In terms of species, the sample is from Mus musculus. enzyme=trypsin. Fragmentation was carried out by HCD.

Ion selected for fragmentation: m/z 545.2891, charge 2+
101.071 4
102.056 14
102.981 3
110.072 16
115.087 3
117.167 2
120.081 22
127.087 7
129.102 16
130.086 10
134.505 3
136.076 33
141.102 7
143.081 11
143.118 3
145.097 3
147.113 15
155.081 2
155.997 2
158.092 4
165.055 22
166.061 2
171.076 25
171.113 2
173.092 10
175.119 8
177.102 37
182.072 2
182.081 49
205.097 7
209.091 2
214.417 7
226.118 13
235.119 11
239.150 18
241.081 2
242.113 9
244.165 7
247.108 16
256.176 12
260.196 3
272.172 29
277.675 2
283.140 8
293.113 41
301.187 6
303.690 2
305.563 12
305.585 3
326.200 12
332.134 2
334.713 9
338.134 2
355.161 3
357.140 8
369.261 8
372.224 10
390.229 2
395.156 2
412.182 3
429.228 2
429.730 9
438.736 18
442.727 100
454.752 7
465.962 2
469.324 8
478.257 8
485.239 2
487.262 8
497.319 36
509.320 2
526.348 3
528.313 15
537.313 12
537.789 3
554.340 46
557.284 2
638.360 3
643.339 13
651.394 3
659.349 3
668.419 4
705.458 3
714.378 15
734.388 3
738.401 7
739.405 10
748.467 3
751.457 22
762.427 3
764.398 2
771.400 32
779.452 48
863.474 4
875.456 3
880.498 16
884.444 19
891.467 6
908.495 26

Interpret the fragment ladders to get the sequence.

Taking the precursor at m/z 545.2891 with its charge of 2+, we get a neutral mass of 1088.564 Da.

b-ion ladder, read starting at the N-terminus, from a single proton (1.007):
b2 256.176: +255.169 = a gap that could be R + V
b3 369.261: +113.085 = L/I
b4 497.319: +128.058 = Q
b5 554.340: +57.021 = G
b6 651.394: +97.054 = P
b7 779.452: +128.058 = Q
b8 908.495: +129.043 = E
Gap from the last b ion to MH+ - H2O: 163.07 = Y

The steps fix [255.169 Da]LQGPQEY, where a mass stands for residues that they leave open. Read L as L or I.

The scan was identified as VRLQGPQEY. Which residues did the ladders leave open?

- VR: calculated 255.170, observed 255.169
Its calculated mass is 1088.561 Da, and the precursor gives 1088.564.

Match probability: 0.99
Ions assigned:
* 182.081 = y1 +Y
* 256.176 = b2 +VR
* 369.261 = b3 +L
* 497.319 = b4 +Q
* 554.340 = b5 +G
* 277.675 = b5²⁺
* 651.394 = b6 +P
* 326.200 = b6²⁺
* 779.452 = b7 +Q
* 390.229 = b7²⁺
* 908.495 = b8 +E
* 454.752 = b8²⁺
* 293.113 = y2-H2O
* 239.150 = b2-NH3
* 537.313 = b5-NH3
* 762.427 = b7-NH3
* 891.467 = b8-NH3
* 469.324 = a4
* 526.348 = a5
* 751.457 = a7
* 880.498 = a8
* 283.140 = int. QGP
* 355.161 = int. PQE
* 412.182 = int. GPQE
* 101.071 = imm Q
* 102.056 = imm E
* 136.076 = imm Y